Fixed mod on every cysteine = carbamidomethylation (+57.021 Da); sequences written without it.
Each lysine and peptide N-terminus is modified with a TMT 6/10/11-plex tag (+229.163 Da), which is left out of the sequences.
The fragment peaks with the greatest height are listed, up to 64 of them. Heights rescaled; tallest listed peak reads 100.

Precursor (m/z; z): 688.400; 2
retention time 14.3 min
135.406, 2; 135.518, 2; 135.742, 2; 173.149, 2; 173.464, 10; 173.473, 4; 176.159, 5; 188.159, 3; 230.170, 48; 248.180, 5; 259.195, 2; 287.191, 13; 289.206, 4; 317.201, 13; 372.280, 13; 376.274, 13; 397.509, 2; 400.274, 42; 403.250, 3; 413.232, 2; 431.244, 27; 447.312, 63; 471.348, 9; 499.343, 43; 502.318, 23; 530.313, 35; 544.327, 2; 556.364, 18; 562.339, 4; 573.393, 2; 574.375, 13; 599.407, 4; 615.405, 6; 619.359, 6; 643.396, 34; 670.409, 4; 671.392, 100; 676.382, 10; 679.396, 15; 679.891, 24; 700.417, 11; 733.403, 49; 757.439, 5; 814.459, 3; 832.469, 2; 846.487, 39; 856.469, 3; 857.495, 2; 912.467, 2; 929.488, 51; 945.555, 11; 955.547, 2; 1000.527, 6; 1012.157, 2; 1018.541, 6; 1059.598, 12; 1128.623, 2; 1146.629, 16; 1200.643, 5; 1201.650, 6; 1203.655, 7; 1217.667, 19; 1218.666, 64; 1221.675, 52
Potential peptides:
#1 SNVLGGGDAK 99%
PTMs: only the fixed ones | Theoretical neutral mass: 1374.7873 Da | Intensity explained: 52% | Backbone bonds with an ion: 9 of 9 | Source protein: Uncharacterized protein (CTHT_0053670, G0SBI2) | Residues: 112-121 | Protein's organism: Chaetomium thermophilum | Observed mass: 1374.785 Da | Residues whose order the peaks leave open: none
Peaks accounted for:
230.170,whole tag
289.206,a1
317.201,b1
376.274,y1
403.250,a2
413.232,b2-H2O
431.244,b2
447.312,y2
502.318,a3
530.313,b3
544.327,y3-H2O
562.339,y3
615.405,a4
619.359,y4
643.396,b4
676.382,y5
679.396,p-H2O^2
679.891,p-NH3^2
700.417,b5
733.403,y6
757.439,b6
814.459,b7
846.487,y7
912.467,b8-NH3
929.488,b8
945.555,y8
1000.527,b9
1059.598,y9

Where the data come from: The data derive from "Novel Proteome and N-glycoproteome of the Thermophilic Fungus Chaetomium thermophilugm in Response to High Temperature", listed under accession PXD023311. Organism of origin: Thermochaetoides thermophila. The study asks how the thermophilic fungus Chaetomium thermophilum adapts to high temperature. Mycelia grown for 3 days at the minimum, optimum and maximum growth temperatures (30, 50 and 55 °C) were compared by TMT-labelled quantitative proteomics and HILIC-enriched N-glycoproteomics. Experimental condition: strain: CGMCC 3.17990; material: mycelium; medium: CCM medium; time: 3 days growth; temperature: 30, 50 and 55 °C mixed in one TMT set; fraction: 3. For digestion, trypsin was used. Run on Q Exactive Plus, fragmented with HCD.